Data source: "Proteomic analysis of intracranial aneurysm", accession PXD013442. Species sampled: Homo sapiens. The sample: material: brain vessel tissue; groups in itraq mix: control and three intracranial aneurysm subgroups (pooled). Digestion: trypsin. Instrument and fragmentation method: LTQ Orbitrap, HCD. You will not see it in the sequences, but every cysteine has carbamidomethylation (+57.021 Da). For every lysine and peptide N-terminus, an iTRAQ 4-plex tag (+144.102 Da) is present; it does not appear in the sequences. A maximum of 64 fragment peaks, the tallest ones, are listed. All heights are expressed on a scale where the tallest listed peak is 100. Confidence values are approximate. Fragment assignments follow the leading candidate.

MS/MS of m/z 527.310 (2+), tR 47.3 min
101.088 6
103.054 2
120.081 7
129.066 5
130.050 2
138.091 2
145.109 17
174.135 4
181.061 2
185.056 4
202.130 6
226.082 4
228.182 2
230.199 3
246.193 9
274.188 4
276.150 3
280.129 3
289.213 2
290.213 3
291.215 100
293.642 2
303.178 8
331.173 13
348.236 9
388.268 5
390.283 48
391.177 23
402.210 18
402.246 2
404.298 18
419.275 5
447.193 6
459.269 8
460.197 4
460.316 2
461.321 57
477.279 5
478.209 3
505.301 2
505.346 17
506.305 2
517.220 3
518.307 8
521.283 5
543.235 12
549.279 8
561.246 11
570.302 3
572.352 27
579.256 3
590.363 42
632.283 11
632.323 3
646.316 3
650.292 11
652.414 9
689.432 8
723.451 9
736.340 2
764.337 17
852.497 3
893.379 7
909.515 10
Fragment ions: 120.081 = immonium F | 145.109 = cleaved tag | 174.135 = a1 | 202.130 = b1 | 274.188 = y1-NH3 | 291.215 = y1 | 303.178 = a2 | 331.173 = b2 | 402.210 = b3 | 404.298 = y2 | 505.346 = y3 | 518.307 = p-H2O++ | 521.283 = a4 | 549.279 = b4 | 652.414 = y4 | 723.451 = y5 | 852.497 = y6
Assignment: GEAFTLK
Match probability: 0.99
Mods: only the fixed ones; Formula: C43[13C]6H80N10[15N]2O13; Theoretical neutral mass: 1052.6110 Da; Explained intensity: 38%; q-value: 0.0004; Neutral mass: 1052.605 Da; Order not shown by the fragments: none